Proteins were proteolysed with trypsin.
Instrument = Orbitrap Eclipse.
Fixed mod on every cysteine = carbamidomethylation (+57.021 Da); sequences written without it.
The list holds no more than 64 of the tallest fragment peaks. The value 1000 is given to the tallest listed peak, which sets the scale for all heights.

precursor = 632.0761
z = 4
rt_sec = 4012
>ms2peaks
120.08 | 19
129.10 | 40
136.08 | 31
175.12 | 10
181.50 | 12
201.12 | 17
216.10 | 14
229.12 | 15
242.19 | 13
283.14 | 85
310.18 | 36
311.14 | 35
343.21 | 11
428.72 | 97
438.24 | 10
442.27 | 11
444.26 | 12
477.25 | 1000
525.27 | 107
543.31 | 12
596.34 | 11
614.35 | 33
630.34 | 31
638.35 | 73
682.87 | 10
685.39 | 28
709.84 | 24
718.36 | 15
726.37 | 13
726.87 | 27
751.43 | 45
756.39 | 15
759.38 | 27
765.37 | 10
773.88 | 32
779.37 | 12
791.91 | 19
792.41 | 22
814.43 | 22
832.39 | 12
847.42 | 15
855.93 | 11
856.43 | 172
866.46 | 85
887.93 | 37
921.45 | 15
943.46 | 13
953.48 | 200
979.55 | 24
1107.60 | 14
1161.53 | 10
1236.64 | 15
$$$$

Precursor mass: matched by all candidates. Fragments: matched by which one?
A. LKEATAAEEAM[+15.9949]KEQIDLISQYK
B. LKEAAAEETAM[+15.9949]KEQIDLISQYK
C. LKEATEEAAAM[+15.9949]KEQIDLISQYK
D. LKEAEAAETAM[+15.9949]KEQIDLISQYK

LKEATAAEEAM[+15.9949]KEQIDLISQYK, option A.

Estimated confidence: 99%
Assignments:
y2	310.18
y3	438.24
y4	525.27
y5	638.35
y6	751.43
y7	866.46
y8	979.55
y9	1107.60
y10	1236.64
y11^2	682.87
y12^2	756.39
y13^2	791.91
y14^2	856.43
b2	242.19
b4	442.27
b5	543.31
b6	614.35
b7	685.39
b8	814.43
b11	1161.53
b13^2	709.84
b14^2	773.88
b16^2	887.93
y1-18	129.10
y14-18^2	847.42
b6-18	596.34
imm Y	136.08
y13^2 isotope	792.41
Likely interfering peptide: YFPPEWTPAR, 2+, precursor 632.31. Ions: y1 175.12, b2 311.14, y3 343.21, y4 444.26, y5 630.34, y6 759.38, y8 953.48